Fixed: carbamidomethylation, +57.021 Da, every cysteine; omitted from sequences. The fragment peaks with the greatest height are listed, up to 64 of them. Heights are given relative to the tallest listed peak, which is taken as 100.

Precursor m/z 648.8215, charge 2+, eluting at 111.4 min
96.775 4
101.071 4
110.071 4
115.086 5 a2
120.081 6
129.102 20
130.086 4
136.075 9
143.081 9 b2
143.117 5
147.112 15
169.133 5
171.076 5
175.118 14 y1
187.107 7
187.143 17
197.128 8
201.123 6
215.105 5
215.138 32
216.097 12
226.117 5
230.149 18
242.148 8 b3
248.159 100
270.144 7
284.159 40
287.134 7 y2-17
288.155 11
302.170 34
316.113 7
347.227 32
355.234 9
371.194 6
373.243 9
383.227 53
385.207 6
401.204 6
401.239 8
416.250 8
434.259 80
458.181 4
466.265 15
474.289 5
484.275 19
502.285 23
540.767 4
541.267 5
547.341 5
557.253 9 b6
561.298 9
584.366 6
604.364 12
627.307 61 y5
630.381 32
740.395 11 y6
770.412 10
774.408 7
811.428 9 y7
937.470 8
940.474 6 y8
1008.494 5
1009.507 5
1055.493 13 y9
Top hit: AAVDEAIPEPER
Conf.: very high, 99%
Next best: none found
Modifications: none
Backbone bonds with an ion: 7 of 11
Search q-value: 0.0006
Precursor neutral mass: 1295.628 Da
Termini: one end was not made by the enzyme
Stretches of unproven order: P8-E11

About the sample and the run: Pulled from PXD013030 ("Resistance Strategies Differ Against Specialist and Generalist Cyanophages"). Protease used: trypsin. Fragmentation by HCD; spectra measured on Q Exactive.